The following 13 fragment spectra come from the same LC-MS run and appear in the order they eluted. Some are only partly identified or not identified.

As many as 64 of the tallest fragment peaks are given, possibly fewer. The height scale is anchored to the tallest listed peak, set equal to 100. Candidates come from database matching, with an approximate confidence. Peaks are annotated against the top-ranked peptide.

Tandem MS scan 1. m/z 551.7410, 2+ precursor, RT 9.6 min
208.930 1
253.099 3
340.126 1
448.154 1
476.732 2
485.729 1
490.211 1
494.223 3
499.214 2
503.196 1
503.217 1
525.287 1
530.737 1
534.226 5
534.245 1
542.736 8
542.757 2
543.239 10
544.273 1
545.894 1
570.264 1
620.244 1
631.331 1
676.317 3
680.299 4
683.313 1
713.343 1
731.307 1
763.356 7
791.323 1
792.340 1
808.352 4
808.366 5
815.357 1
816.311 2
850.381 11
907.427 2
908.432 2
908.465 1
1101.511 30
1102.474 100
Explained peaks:
mz,ion
676.317,y6
763.356,y7
850.381,y8
494.223,y9++
340.126,b3
542.736,p-H2O++
543.239,p-H2O++ isotope
First choice: DHSSGLNC[+57.0215]GR
Reliability: highly likely, 90%
Alternative assignments: none

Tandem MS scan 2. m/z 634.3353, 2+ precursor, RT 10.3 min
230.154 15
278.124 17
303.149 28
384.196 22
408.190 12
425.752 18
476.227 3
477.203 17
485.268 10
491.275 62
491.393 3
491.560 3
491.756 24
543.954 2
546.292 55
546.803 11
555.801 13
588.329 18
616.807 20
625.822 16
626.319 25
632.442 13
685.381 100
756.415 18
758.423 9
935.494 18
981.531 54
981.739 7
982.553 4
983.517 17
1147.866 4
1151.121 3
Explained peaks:
mz,ion
588.329,y5
685.381,y6
756.415,y7
981.531,y10
625.822,p-NH3++
First choice: ASQPGAAPGMKPR
Reliability: highly likely, 90%
Alternative assignments: none

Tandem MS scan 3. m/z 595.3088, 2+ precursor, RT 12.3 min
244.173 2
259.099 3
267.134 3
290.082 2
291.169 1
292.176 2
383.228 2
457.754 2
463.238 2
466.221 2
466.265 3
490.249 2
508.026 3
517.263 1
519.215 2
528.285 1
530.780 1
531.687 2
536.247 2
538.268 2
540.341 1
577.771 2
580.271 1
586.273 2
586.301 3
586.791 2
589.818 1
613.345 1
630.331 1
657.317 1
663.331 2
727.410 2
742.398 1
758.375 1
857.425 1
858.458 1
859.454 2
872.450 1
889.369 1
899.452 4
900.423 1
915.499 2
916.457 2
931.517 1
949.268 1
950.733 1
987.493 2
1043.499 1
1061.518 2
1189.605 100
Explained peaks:
mz,ion
291.169,y3
931.517,y8
466.265,y8++
530.780,y9++
528.285,b4
657.317,b5
899.452,b7
1043.499,b9
457.754,y8-NH3++
586.301,p-H2O++
586.791,p-NH3++
1189.605,p
First choice: EEIREIESGK
Reliability: highly likely, 90%
Alternative assignments: none

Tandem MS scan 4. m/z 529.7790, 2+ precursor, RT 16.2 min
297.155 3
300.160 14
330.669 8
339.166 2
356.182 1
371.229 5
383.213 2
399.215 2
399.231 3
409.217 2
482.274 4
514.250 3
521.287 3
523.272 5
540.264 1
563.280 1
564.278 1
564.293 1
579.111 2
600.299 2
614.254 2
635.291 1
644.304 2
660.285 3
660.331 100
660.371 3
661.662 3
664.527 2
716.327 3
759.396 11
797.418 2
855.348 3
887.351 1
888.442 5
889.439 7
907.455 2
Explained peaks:
mz,ion
563.280,y5
660.331,y6
330.669,y6++
759.396,y7
888.442,y8
300.160,b3
399.231,b4
371.229,a4
First choice: AVEVPGTTER
Reliability: highly likely, 90%
Alternative assignments: none

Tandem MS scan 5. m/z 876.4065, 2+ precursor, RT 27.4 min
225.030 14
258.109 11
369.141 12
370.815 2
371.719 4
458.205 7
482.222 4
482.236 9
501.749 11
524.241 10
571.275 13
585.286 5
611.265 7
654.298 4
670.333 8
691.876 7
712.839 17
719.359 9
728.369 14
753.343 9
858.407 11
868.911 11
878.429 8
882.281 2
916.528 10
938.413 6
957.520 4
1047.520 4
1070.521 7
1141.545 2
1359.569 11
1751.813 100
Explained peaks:
mz,ion
670.333,y5
1070.521,y10
1141.545,y11
571.275,y11++
369.141,b3
482.222,b4
611.265,b5
753.343,b7
938.413,b9
1751.813,p
First choice: [-17.0265]-QEQLEAAGQSGFHNPR
Reliability: highly likely, 90%
Alternative assignments: none

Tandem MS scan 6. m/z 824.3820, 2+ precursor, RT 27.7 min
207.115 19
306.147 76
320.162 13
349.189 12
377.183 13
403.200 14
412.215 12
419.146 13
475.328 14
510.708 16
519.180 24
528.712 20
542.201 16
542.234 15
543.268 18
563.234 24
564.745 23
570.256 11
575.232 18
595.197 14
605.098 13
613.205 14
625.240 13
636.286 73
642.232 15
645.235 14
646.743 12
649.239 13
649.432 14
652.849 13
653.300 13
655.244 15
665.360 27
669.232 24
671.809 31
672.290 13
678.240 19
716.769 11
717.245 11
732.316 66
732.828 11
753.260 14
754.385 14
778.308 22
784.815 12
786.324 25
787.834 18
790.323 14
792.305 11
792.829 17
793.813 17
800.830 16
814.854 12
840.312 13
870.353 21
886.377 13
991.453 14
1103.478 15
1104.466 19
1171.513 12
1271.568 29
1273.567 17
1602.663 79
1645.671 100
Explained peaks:
mz,ion
665.360,y7
1103.478,y10
1271.568,y12
636.286,y12++
671.809,y13++
306.147,b3
377.183,b4
207.115,a2
349.189,a4
First choice: YAAAPAC[+57.0215]YDAAYAAAK
Reliability: highly likely, 90%
Alternative assignments: none

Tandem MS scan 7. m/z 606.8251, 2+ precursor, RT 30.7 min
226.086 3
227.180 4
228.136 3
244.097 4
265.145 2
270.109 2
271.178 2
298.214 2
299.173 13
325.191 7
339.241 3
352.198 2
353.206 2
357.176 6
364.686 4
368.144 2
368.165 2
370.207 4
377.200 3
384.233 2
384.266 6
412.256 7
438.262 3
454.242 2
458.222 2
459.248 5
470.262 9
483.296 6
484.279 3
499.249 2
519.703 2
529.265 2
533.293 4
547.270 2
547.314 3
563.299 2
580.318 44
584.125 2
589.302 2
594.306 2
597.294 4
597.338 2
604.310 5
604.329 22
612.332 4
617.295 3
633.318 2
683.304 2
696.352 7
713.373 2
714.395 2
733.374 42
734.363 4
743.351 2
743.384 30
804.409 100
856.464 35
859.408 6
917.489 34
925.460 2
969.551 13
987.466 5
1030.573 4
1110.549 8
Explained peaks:
mz,ion
580.318,y5
743.384,y6
856.464,y7
969.551,y8
244.097,b2
357.176,b3
470.262,b4
633.318,b5
352.198,y3-NH3
563.299,y5-NH3
226.086,b2-H2O
First choice: DQILYPNPPR
Reliability: highly likely, 90%
Alternative assignments: none

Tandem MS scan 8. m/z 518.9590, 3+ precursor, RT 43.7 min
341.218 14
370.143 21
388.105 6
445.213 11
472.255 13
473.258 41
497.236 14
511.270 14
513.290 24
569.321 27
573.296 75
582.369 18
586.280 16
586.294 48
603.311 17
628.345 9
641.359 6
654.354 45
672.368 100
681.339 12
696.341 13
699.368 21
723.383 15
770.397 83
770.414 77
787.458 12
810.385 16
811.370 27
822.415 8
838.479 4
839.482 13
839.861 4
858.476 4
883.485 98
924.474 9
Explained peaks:
mz,ion
472.255,y4
573.296,y5
672.368,y6
586.280,b6
699.368,b7
770.397,b8
883.485,b9
654.354,y6-H2O
838.479,y8-H2O
497.236,b5-H2O
569.321,b12-NH3++
First choice: KEAADALALVTAEPR
Reliability: highly likely, 90%
Alternative assignments: none

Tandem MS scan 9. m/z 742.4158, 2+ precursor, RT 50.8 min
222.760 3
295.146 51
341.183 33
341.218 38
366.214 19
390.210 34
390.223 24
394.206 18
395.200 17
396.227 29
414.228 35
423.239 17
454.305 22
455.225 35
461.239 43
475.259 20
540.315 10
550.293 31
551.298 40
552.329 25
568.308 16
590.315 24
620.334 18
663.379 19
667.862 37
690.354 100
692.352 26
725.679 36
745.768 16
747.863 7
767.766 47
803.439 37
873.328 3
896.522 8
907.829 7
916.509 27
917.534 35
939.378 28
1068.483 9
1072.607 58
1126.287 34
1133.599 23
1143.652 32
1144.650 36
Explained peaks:
mz,ion
390.210,y4
690.354,y7
803.439,y8
916.509,y9
1072.607,y11
1143.652,y12
341.183,b4
568.308,b7
394.206,b5-H2O
550.293,b7-H2O
663.379,b8-H2O
540.315,a7
341.218,AGVL internal
1144.650,y12 isotope
First choice: GPSVAGVLLTQAGASR
Reliability: highly likely, 90%
Alternative assignments: none

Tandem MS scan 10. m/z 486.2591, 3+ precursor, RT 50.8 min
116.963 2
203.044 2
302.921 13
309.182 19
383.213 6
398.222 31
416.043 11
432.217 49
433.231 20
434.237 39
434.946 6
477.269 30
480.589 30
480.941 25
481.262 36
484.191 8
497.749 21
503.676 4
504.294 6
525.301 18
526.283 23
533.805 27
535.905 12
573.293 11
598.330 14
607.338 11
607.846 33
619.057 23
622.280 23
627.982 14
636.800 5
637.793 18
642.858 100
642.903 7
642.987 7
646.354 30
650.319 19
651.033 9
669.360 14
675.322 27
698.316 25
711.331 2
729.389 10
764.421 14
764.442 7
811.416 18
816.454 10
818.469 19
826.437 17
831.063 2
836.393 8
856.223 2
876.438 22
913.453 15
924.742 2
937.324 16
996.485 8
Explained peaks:
mz,ion
432.217,y4
646.354,y6
816.454,y8
477.269,y9++
533.805,y10++
607.338,y11++
642.858,y12++
698.316,b7
811.416,b8
525.301,y10-NH3++
598.330,y11-H2O++
480.589,p-NH3+++
398.222,FIH internal
First choice: DGAFIHGLTLEGAR
Reliability: almost certain, 99%
Alternative assignments: none

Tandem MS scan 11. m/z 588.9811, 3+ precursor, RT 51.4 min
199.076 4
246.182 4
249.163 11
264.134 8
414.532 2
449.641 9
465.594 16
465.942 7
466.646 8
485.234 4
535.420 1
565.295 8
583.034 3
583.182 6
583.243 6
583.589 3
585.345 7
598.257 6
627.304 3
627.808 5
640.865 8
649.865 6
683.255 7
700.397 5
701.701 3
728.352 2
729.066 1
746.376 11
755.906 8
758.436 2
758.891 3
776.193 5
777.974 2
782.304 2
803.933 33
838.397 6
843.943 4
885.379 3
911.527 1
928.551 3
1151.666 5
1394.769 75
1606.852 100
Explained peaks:
mz,ion
1394.769,y13
1606.852,y15
803.933,y15++
838.397,b9
1151.666,y11-NH3
565.295,PEGLAP internal
First choice: ASPDPEGLAPLLEGSRR
Reliability: about even, 60%
Alternative assignments: none

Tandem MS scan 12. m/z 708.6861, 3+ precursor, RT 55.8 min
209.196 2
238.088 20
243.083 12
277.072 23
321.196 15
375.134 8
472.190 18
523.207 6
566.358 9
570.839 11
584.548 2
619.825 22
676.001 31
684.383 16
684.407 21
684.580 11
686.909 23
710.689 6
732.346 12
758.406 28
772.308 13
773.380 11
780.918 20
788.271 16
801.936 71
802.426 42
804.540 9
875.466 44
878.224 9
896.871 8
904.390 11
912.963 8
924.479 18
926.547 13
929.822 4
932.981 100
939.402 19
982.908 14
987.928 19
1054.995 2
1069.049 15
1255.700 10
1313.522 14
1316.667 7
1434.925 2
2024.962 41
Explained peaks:
mz,ion
684.407,y6
926.547,y8
570.839,y10++
1255.700,y11
801.936,y14++
875.466,y15++
932.981,y16++
2024.962,y17
375.134,b3
924.479,y16-NH3++
First choice: VC[+57.0215]DFPSYDTINKLPEAVR
Reliability: highly likely, 90%
Alternative assignments: none

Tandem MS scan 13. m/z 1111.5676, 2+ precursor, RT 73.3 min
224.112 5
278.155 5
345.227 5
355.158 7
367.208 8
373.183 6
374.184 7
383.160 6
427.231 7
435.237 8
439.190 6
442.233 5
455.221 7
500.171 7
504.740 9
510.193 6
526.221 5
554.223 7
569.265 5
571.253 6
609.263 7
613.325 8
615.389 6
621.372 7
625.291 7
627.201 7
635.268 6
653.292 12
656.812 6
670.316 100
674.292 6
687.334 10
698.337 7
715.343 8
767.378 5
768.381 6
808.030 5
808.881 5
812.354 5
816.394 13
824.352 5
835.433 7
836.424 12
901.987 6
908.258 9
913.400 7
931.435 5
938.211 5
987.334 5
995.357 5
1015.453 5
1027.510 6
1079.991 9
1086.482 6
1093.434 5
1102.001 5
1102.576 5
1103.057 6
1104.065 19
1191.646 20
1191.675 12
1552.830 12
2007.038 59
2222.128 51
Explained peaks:
mz,ion
345.227,y3
621.372,y5
1191.646,y10
1552.830,y13
2007.038,y18
571.253,b6
670.316,b7
767.378,b8
383.160,b4-NH3
439.190,b5-H2O
554.223,b6-NH3
653.292,b7-NH3
913.400,b9-NH3
1102.576,p-H2O++
1103.057,p-NH3++
2222.128,p
First choice: TNPSGNVPYTPC[+57.0215]LSLLYGLR
Reliability: highly likely, 90%
Alternative assignments: none

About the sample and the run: Taxon: Chlamydomonas reinhardtii. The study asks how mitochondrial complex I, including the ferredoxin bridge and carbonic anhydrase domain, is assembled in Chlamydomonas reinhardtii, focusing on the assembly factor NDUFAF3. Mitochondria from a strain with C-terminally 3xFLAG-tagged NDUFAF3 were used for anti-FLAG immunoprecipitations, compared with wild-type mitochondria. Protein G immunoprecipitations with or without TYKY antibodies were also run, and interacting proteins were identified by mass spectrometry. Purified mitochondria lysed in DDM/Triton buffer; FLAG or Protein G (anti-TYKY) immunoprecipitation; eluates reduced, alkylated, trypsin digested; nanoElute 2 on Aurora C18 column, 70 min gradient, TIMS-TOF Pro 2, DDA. Experimental condition: material: purified mitochondria; extract: immunoprecipitation eluate. Digestion was done with trypsin. Instrument of acquisition: Q Exactive.